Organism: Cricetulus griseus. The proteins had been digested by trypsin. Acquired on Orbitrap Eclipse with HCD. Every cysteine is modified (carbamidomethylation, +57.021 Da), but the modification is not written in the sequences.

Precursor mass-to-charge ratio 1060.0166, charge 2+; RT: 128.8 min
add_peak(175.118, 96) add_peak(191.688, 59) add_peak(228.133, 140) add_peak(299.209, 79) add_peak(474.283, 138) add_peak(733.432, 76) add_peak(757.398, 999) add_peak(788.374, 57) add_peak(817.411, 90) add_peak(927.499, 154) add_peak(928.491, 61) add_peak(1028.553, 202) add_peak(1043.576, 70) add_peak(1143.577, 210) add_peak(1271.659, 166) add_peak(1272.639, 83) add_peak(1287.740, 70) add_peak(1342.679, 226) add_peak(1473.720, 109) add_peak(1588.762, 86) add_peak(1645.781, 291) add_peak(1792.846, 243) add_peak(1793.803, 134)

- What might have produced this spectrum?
  GIGVFGDMAQDTGIPADIWR, probability 0.99

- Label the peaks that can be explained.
  175.118 -> y1 | 228.133 -> b3 | 474.283 -> y3 | 757.398 -> y6 | 927.499 -> y8 | 1028.553 -> y9 | 1143.577 -> y10 | 1271.659 -> y11 | 1342.679 -> y12 | 1473.720 -> y13 | 1588.762 -> y14 | 1645.781 -> b17 | 1792.846 -> y16

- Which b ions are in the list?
  b3 and b17.

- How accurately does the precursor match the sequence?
  m/z calculated: 1060.0175. Resulting error: -0.8 ppm.

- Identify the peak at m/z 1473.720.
  It is y13 at m/z 1473.720: the last 13 residues (MAQDTGIPADIWR), charge 1+.

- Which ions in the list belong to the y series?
  y1, y3, y6, y8, y9, y10, y11, y12, y13, y14 and y16.